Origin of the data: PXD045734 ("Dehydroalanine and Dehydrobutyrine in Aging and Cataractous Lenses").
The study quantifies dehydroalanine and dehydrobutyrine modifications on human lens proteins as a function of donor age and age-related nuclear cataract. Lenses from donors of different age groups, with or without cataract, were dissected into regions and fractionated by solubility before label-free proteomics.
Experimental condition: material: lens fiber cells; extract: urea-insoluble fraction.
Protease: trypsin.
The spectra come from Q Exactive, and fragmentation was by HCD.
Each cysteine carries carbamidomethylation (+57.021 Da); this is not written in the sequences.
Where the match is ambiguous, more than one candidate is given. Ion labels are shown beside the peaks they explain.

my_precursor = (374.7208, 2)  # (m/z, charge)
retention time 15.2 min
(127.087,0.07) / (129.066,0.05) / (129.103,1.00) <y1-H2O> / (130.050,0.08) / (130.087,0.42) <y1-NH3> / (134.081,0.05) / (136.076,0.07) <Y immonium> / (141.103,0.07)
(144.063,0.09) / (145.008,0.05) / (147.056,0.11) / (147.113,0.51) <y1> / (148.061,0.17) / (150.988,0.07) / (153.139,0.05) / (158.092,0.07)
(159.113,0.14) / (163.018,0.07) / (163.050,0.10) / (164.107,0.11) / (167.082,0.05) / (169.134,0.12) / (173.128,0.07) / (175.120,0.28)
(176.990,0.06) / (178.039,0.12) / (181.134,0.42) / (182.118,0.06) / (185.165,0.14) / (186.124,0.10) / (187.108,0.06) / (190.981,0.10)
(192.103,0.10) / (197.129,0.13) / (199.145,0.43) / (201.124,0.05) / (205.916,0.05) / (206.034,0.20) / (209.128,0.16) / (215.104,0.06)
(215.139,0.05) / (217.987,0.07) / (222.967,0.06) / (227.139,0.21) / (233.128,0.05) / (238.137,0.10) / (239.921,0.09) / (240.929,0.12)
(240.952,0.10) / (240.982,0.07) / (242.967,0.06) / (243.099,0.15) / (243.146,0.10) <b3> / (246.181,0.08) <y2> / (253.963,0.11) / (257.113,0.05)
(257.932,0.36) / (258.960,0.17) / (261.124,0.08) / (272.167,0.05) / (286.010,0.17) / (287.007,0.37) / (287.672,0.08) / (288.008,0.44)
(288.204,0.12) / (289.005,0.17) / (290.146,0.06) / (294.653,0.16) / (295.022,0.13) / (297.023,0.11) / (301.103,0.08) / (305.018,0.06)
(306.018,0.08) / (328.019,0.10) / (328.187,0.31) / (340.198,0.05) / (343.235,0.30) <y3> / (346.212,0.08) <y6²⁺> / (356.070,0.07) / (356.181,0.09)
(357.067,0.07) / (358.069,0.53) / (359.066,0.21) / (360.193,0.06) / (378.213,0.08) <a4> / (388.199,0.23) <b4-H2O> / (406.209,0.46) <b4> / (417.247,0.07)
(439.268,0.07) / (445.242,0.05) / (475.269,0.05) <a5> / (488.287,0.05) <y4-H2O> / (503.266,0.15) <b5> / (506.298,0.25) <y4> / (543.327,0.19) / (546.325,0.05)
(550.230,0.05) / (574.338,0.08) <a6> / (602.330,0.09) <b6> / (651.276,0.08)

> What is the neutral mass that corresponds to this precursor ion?
Evaluating 2 × (m/z − 1.00728) gives 747.427 Da.

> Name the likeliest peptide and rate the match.
GGKYPVK
Confidence: 0.95

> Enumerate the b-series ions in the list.
b3, b4, b5 and b6.

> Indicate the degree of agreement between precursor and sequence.
The calculated value is m/z 374.7212, and the resulting error is -1.2 ppm.

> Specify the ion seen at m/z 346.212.
m/z 346.212 corresponds to y6²⁺, i.e. the last 6 residues (GKYPVK), charge 2+.

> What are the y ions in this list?
y1, y2, y3, y4 and y6.